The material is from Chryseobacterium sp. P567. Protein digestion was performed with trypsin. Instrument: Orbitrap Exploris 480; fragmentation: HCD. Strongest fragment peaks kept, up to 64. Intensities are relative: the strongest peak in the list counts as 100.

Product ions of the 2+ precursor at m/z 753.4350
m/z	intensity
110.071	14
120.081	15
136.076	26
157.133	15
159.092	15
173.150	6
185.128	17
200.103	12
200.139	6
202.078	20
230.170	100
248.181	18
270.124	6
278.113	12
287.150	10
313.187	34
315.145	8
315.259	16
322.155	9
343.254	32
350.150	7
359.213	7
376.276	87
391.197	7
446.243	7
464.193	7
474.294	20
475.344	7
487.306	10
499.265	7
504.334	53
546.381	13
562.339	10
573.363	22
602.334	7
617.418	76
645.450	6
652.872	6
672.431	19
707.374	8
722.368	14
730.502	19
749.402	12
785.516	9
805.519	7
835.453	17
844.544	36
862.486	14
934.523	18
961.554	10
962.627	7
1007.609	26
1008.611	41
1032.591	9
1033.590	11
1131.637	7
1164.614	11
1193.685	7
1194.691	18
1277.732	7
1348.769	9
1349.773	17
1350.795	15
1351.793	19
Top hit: LAQWYNILQK(tmt)
Chance of being right: 99%
Modifications: a TMT 6/10/11-plex tag on K10; Monoisotopic mass: 1504.8605 Da; Precursor error: -3.3 ppm; Neutral mass: 1504.855 Da; Residues the ladder does not order: L1-A2
Fragment ions:
- 136.08: Imm-Y
- 157.13: a2
- 159.09: Imm-W
- 185.13: b2
- 230.17: whole tag
- 313.19: b3
- 376.28: y1
- 391.20: internal YNI
- 464.19: internal WYN
- 487.31: y2-NH3
- 499.27: b4
- 504.33: y2
- 617.42: y3
- 730.50: y4
- 844.54: y5
- 1007.61: y6
- 1193.69: y7